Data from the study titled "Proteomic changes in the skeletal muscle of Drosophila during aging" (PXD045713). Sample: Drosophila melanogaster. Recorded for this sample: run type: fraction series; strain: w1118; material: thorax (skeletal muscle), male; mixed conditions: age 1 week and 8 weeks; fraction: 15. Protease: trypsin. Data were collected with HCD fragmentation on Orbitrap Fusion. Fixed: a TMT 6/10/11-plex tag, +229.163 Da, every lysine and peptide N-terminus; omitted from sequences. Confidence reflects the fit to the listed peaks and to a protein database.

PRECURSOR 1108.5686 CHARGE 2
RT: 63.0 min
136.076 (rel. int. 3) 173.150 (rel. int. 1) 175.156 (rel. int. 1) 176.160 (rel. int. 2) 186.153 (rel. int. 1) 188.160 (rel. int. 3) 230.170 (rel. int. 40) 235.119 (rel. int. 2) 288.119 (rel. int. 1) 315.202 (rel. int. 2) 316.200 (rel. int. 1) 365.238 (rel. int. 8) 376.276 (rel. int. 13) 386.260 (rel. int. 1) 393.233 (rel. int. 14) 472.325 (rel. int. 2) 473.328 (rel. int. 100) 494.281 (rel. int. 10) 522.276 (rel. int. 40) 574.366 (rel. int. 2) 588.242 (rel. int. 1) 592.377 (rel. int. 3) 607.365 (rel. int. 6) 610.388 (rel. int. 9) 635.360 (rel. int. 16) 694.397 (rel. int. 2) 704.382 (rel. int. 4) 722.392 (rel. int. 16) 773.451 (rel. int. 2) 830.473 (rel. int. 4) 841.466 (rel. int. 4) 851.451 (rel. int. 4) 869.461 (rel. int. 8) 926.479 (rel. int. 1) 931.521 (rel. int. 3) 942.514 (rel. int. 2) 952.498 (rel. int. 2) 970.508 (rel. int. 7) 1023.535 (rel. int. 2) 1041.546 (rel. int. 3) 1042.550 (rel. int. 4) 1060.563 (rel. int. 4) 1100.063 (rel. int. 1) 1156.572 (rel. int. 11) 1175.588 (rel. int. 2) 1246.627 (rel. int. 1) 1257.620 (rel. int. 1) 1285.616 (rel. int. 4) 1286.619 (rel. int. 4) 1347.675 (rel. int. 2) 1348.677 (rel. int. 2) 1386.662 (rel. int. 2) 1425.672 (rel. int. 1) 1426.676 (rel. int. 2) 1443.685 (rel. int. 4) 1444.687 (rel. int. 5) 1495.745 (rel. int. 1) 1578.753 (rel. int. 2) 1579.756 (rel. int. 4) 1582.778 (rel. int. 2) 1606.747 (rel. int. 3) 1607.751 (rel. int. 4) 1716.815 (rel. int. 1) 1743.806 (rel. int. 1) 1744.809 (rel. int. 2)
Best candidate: YEISFTADETGYHPK
Probability: 0.99
Error: +1.1 ppm
Matched intensity: 94%
Backbone bonds with an ion: 14 of 14
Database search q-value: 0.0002
From protein: Cuticular protein 65Au, isoform A (Cpr65Au, Q9I7Q5)
Organism: Drosophila melanogaster
Fragment annotation: 473.328 y2; 522.276 b2; 230.170 whole tag; 722.392 b4; 635.360 b3; 393.233 b1; 376.276 y1; 1156.572 b8; 494.281 a2; 610.388 y3; 365.238 a1; 869.461 b5; 970.508 b6; 607.365 a3; 1444.687 b11 iso1; 1060.563 y7; 1443.685 b11; 851.451 b5-H2O; 1286.619 b9 iso1; 841.466 a5; 1285.616 b9; 704.382 b4-H2O; 1042.550 y7-H2O; 1607.751 b12 iso1; 1579.756 a12 iso1; 830.473 y5; 1041.546 b7; 931.521 y6; 592.377 y3-H2O; 136.076 imm Y; 1606.747 b12; 1578.753 a12; 694.397 a4; 952.498 b6-H2O; 1744.809 b13 iso1; 1386.662 b10; 1023.535 b7-H2O; 235.119 int(HP); 1348.677 y10 iso1; 1175.588 y8; 942.514 a6; 773.451 y4; 1347.675 y10; 1426.676 b11-H2O iso1; 1246.627 y9; 1100.063 precursor-NH3 2+; 1425.672 b11-H2O; 1257.620 a9; 1743.806 b13; 288.119 int(TAD)